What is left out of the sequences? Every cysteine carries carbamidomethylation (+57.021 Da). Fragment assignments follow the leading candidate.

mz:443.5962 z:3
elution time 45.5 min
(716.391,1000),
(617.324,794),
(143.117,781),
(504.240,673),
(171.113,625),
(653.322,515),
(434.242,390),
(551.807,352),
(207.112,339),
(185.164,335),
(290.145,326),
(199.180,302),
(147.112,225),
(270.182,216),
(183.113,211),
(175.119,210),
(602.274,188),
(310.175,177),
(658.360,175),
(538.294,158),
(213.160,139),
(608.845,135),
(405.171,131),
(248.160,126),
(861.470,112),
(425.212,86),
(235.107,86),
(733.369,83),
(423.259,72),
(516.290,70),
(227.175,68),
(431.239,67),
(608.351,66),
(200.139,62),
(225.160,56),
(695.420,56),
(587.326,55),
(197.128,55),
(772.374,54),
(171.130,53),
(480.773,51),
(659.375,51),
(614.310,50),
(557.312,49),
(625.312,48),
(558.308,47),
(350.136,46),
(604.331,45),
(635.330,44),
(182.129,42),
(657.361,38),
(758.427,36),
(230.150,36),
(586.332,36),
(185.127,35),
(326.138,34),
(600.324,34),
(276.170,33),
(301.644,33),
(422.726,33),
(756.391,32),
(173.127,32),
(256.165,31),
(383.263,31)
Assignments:
- 551.807: y11^2
- 199.180: a2
- 147.112: y1
- 248.160: y2
- 861.470: y8
- 733.369: y7
- 516.290: y10^2
- 227.175: b2
- 431.239: y8^2
- 608.351: y12^2
- 480.773: y9^2
- 604.331: y6
- 230.150: y2-18
- 422.726: y8-17^2
Putative peptide: LLAAVKEDAAVTK
P(correct): 99%
Mods: none | Formula: C59H105N15O19 | Share of listed intensity explained: 15% | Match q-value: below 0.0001 | Observed mass: 1327.767 Da

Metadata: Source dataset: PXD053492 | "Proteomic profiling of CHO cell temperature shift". organism=Cricetulus griseus. Sample details: strain: CHO-K1 (monoclonal antibody producing); material: cells; medium: SFM-II; treatment: 37 °C (no shift). The enzyme used for digestion was trypsin. Acquisition details: instrument Orbitrap Eclipse, fragmentation HCD.